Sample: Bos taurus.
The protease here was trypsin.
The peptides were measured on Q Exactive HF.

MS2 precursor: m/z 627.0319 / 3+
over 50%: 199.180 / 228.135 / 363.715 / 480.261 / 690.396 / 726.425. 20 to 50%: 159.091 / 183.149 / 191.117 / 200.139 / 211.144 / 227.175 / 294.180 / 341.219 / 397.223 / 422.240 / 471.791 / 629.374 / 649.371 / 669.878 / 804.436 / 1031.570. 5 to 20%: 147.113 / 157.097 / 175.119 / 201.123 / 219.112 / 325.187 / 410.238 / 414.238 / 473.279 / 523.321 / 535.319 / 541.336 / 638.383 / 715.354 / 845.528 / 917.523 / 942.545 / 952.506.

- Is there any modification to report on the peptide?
  Modifications to report: none.

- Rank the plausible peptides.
  ILNLSPPLNLNPLWFK
Assignment confidence: secure, 99%

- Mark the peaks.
  147.113 y1 | 159.091 imm(W) | 183.149 internal PL-CO | 199.180 a2 | 200.139 internal LN-CO | 201.123 internal LS | 211.144 internal PL | 227.175 b2 | 228.135 internal LN | 294.180 y2 | 325.187 internal PLN | 341.219 b3 | 397.223 internal PLW | 422.240 internal PPLN | 480.261 y3 | 523.321 b5-H2O | 535.319 internal PPLNL | 541.336 b5 | 638.383 b6 | 649.371 internal PPLNLN | 669.878 y11(2+) | 690.396 y5 | 804.436 y6 | 917.523 y7 | 1031.570 y8

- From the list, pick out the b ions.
  b2, b3, b5 and b6.